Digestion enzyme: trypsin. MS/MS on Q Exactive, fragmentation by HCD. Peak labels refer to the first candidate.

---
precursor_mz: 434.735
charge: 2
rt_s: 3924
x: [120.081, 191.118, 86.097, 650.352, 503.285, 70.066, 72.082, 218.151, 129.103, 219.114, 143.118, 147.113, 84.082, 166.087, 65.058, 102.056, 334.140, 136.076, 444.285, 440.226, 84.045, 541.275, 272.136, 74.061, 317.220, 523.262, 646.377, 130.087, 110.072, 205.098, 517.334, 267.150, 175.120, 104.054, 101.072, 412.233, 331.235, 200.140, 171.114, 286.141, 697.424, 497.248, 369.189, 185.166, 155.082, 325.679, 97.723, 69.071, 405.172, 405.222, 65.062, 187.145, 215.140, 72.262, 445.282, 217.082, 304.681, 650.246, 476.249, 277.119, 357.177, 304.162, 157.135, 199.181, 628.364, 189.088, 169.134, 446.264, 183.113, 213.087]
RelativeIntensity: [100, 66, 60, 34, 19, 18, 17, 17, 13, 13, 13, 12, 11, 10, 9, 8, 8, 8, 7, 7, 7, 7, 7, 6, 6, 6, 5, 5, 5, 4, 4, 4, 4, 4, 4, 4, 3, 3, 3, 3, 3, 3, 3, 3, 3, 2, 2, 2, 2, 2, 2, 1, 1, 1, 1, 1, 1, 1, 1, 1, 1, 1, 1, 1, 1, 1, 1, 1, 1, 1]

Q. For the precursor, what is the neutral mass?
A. Neutral mass: 867.455 Da; formula: (m/z − 1.00728) × 2.

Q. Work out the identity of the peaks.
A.
147.113 y1
218.151 y2
317.220 y3
446.264 y4
503.285 y5
650.352 y6
325.679 y6 2+
219.114 b2
129.103 y1-H2O
130.087 y1-NH3
200.140 y2-H2O
191.118 a2
143.118 VA-CO internal
171.114 VA internal
205.098 FG internal
286.141 GEV internal
334.140 FGE internal
357.177 GEVA internal
72.082 imm V
84.045 imm E-H2O
84.082 imm K-NH3
102.056 imm E
120.081 imm F

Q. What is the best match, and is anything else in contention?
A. AFFGEVAK, secure, 99%

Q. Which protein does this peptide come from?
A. beta-N-acetylhexosaminidase (NEMVEDRAFT_v1g217587, A7SU89), residues 562 to 569 (not unique: other genes encoding it, 1).

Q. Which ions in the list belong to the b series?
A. b2.

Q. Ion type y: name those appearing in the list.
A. y1, y2, y3, y4, y5 and y6.